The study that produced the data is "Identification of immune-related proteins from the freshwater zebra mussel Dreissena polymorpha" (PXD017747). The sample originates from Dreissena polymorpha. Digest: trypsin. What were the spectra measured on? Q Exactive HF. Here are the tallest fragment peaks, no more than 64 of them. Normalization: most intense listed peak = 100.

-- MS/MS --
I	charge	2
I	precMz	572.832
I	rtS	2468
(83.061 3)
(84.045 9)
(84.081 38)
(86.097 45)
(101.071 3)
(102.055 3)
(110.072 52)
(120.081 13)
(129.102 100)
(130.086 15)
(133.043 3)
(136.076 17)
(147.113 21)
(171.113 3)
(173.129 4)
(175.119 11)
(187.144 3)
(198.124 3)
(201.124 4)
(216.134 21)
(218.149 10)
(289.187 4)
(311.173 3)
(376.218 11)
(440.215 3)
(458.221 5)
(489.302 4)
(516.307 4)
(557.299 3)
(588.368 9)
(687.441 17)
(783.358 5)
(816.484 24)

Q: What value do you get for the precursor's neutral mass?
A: 1143.649 Da, which is the difference m/z − 1.00728 multiplied by 2.

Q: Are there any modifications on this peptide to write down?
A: Yes, modified as follows: acetylation on the N-terminus.

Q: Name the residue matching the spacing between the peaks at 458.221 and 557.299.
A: It works out to 99.078, which fits valine (V) (residue mass 99.068).

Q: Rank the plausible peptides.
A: (ac)-ASKEVVLSAAK
How sure: 0.99
Also possible: n/a

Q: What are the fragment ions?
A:
m/z 84.045: Imm-E-H2O
m/z 84.081: Imm-K-NH3
m/z 86.097: Imm-L/I
m/z 102.055: Imm-E
m/z 129.102: y1-H2O
m/z 130.086: y1-NH3
m/z 147.113: y1
m/z 201.124: y2-NH3
m/z 218.149: y2
m/z 289.187: y3
m/z 311.173: b3-H2O
m/z 376.218: y4
m/z 440.215: b4-H2O
m/z 458.221: b4
m/z 489.302: y5
m/z 516.307: y10++
m/z 557.299: b5
m/z 588.368: y6
m/z 687.441: y7
m/z 816.484: y8

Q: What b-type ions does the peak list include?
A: b4 and b5.